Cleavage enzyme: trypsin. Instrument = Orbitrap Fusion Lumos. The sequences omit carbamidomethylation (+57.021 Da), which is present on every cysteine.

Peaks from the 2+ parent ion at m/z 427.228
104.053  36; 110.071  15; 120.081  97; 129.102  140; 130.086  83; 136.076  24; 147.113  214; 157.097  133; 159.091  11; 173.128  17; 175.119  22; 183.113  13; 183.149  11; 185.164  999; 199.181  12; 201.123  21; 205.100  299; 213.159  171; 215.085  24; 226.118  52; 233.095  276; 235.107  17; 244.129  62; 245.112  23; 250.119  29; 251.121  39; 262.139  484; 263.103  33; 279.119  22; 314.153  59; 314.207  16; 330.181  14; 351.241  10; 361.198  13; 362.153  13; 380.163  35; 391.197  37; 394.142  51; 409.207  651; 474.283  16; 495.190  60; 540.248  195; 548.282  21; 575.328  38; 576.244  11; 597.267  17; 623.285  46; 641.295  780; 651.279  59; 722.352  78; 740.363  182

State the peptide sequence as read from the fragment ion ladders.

Precursor m/z 427.228, charge 2+, neutral mass 852.441 Da.

y ladder, starting at 19.018 for water plus a proton, read from the C-terminus:
y1 147.113: +128.095 = K
y2 262.139: +115.026 = D
y3 409.207: +147.068 = F
y4 540.248: +131.041 = M
y5 641.295: +101.047 = T
y6 740.363: +99.068 = V
Remainder from the last y ion to MH+: 113.09 = L/I

The b-ion series, read from the N-terminus, with a start of 1.007 (one proton):
b2 213.159: +212.152 = maybe L/I + V; order not shown
b3 314.207: +101.048 = T

Matched peptide: LVTMFDK. Calculated mass: 852.442 Da. Caveat: nothing in these steps tells L from I.

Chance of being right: 0.99
Explained peaks:
M immonium	104.053
F immonium	120.081
y1-H2O	129.102
y1-NH3	130.086
y1	147.113
int(VT-CO)	173.128
int(VT-H2O)	183.113
a2	185.164
int(VT)	201.123
int(TM-CO)	205.100
b2	213.159
int(TM-H2O)	215.085
int(TM)	233.095
int(FD-CO)	235.107
y2-H2O	244.129
y2-NH3	245.112
y2	262.139
int(FD)	263.103
b3	314.207
int(TMF-H2O)	362.153
int(TMF)	380.163
y3-H2O	391.197
int(MFD)	394.142
y3	409.207
int(TMFD)	495.190
y4	540.248
y5-H2O	623.285
y5	641.295
y6-H2O	722.352
y6	740.363